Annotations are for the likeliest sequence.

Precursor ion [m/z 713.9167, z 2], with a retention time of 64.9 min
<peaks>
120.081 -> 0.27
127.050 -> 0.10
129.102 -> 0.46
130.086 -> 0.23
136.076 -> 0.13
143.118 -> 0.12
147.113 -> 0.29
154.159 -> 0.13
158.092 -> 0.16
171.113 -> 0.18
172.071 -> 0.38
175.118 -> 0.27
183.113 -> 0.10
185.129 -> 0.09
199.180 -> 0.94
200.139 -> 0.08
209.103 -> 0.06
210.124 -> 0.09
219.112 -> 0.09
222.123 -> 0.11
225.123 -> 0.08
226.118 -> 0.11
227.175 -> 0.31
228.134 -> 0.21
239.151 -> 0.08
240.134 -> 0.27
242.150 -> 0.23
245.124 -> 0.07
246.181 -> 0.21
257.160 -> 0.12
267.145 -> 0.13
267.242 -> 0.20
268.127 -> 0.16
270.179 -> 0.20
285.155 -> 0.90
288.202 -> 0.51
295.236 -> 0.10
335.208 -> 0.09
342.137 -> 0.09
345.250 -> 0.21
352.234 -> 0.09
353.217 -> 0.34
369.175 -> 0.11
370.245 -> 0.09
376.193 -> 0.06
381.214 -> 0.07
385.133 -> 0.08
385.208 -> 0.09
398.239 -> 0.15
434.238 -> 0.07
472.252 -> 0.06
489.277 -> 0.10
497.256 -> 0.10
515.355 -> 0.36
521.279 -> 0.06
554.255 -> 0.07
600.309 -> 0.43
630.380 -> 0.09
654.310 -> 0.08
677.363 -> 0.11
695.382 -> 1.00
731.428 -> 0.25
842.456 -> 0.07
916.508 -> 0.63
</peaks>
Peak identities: {"129.102": "y1-H2O", "130.086": "y1-NH3", "147.113": "y1", "199.180": "a2", "227.175": "b2", "228.134": "internal GIG", "246.181": "y2", "270.179": "internal GLV", "285.155": "internal LNG", "345.250": "y3", "370.245": "a4", "381.214": "b4-NH3", "385.208": "internal DGLV", "398.239": "b4", "515.355": "y5", "630.380": "y6", "731.428": "y7", "842.456": "y8-NH3", "916.508": "y9"}
Suggested sequence: ILNGIGQTDGLVVK
Confidence: firm
PTMs: none
Molecular formula: C63H111N17O20
Calculated mass: 1425.8191 Da
Bond coverage: 9 of 13
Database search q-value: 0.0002
Species: Priestia megaterium
Observed mass: 1425.819 Da
Order not fixed by the main ion series: N3-G4, G6-Q7, G10-L11

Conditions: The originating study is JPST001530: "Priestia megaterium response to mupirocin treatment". The sample comes from Priestia megaterium NBRC 15308 = ATCC 14581. The study examines the expression of two isoleucyl-tRNA synthetase genes (ileS1, constitutive; ileS2, stress-induced and conferring mupirocin resistance) in Priestia megaterium. Cells were grown under control conditions and with mupirocin, and their proteomes were analysed. Experimental condition: strain: NBRC 15308 (ATCC 14581). Digestion protease: trypsin. What were the spectra measured on? Q Exactive.